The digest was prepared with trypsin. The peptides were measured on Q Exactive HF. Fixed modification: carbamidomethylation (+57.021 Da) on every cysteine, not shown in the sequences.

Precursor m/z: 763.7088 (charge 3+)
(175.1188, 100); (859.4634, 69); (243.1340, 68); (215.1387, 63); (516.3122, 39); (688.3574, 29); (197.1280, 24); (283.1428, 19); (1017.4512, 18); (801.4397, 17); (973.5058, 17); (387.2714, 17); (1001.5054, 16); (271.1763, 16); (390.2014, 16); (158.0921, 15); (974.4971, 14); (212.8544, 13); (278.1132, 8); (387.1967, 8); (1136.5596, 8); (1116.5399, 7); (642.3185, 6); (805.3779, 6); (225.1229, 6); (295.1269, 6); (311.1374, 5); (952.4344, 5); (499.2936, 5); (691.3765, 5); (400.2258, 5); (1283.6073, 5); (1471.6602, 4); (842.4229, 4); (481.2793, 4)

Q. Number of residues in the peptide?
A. It contains 19 residues.

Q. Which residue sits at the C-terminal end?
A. Arginine, symbol R.

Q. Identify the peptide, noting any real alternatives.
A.
  ELENRYPDRDAEIGDEVLR (prob. 99%)

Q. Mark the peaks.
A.
175.1188 → y1+ +R
387.2714 → y3+ +VL
516.3122 → y4+ +E
688.3574 → y6+ +GD
801.4397 → y7+ +I
1001.5054 → y9+ +AE
1116.5399 → y10+ +D
243.1340 → b2+ +EL
642.3185 → b5+ +ENR
805.3779 → b6+ +Y
1017.4512 → b8+ +PD
158.0921 → y1-NH3+
271.1763 → y2-NH3+
499.2936 → y4-NH3+
225.1229 → b2-H2O+
1471.6602 → b12-NH3+
215.1387 → a2+

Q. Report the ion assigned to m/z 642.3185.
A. Ion b5+ is the peak at m/z 642.3185: the first 5 residues (ELENR), charge 1+.

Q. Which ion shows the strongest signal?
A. At m/z 175.1188: y1+, corresponding to the last residue (R), charge 1+.

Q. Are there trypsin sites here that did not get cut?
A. No cut occurred after R5 and R9, so the count is 2.

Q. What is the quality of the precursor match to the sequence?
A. Compared with the calculated m/z (763.7084), the error amounts to +0.6 ppm.